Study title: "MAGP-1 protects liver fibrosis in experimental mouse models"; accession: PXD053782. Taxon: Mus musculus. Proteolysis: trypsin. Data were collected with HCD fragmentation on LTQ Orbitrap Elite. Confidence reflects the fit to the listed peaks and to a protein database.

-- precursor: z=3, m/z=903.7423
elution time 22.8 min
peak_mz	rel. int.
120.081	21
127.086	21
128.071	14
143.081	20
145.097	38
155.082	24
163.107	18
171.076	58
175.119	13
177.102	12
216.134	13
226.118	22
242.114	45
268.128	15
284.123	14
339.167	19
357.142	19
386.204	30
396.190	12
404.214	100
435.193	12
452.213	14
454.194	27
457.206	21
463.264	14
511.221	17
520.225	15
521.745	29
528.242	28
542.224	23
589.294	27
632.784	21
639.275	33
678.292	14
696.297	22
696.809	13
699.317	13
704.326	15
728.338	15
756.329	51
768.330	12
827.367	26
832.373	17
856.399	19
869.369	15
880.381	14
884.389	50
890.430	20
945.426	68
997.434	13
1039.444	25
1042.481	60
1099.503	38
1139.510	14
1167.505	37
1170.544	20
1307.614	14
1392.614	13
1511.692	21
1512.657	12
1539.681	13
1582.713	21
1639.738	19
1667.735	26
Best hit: GAP[+15.9949]GDRGEAGP[+15.9949]P[+15.9949]GPAGFAGP[+15.9949]P[+15.9949]GADGQP[+15.9949]GAK (outside chance, 35%)
What each peak is: 1042.481 is y11 | 521.745 is y11++ | 1099.503 is y12 | 1170.544 is y13 | 242.114 is b3 | 756.329 is b8 | 827.367 is b9 | 884.389 is b10 | 997.434 is b11 | 1167.505 is b13 | 632.784 is b14++ | 1392.614 is b16 | 696.809 is b16++ | 1539.681 is b17 | 1667.735 is b19 | 1582.713 is y18-NH3 | 728.338 is a8 | 1139.510 is a13 | 1511.692 is a17 | 1639.738 is a19 | 226.118 is internal GPA | 268.128 is internal P[+15.9949]GP | 284.123 is internal GP[+15.9949]P[+15.9949] | 339.167 is internal P[+15.9949]GPA | 357.142 is internal AP[+15.9949]GD | 396.190 is internal P[+15.9949]GPAG | 452.213 is internal P[+15.9949]P[+15.9949]GPA | 542.224 is internal P[+15.9949]GADGQ | 120.081 is immonium F